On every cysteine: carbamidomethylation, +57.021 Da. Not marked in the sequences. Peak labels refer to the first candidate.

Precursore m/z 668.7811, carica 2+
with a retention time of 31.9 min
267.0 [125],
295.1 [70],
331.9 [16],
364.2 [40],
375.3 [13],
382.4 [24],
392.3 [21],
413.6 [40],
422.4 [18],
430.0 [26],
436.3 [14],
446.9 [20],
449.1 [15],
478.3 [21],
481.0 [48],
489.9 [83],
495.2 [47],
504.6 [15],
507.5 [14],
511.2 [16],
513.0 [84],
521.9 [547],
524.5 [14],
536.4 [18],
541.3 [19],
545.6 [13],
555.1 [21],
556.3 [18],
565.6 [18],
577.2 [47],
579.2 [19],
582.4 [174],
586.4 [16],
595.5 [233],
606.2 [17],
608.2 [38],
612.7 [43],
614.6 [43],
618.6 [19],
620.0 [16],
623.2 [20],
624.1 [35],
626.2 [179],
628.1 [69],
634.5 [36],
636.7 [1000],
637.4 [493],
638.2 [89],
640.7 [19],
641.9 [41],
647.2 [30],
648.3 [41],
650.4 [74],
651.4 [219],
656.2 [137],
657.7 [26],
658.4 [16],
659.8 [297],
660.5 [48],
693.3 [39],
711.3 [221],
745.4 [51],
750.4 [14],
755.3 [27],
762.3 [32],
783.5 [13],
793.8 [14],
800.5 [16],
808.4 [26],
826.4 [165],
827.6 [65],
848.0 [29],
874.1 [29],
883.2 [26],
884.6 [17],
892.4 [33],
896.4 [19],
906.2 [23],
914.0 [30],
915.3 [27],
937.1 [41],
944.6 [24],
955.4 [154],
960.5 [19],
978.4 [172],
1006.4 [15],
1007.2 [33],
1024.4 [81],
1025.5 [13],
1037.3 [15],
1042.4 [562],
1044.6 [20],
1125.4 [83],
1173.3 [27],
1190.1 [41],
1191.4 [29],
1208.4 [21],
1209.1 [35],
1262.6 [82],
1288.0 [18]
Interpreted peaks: {"267.0": "a2", "295.1": "b2", "364.2": "b3-H2O", "478.3": "y7(2+)", "521.9": "y8(2+)", "582.4": "y4", "595.5": "y9(2+)", "608.2": "b5-H2O", "626.2": "b5", "659.8": "prec-H2O(2+)", "693.3": "y5-H2O", "711.3": "y5", "755.3": "b6", "826.4": "y6", "915.3": "b7", "955.4": "y7", "1024.4": "y8-H2O", "1025.5": "y8-H2O iso1", "1042.4": "y8", "1173.3": "b9-NH3"}
Best hit: FFSEDECM(+15.99)KK, near certain
Elemental formula: C57H85N13O20S2
Calculated mass: 1335.5475 Da
Matched intensity: 41%
Cleavages seen: 7 of 9
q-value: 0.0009
Measured neutral mass: 1335.548 Da
Order taken from the database: M8-K10

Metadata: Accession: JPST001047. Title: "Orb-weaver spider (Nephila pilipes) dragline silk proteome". The material is from Nephila pilipes. Experimental condition: material: dragline silk. Digestion enzyme: trypsin. MS/MS acquired on LTQ Orbitrap. Expect fragment mass errors of up to 0.5 m/z.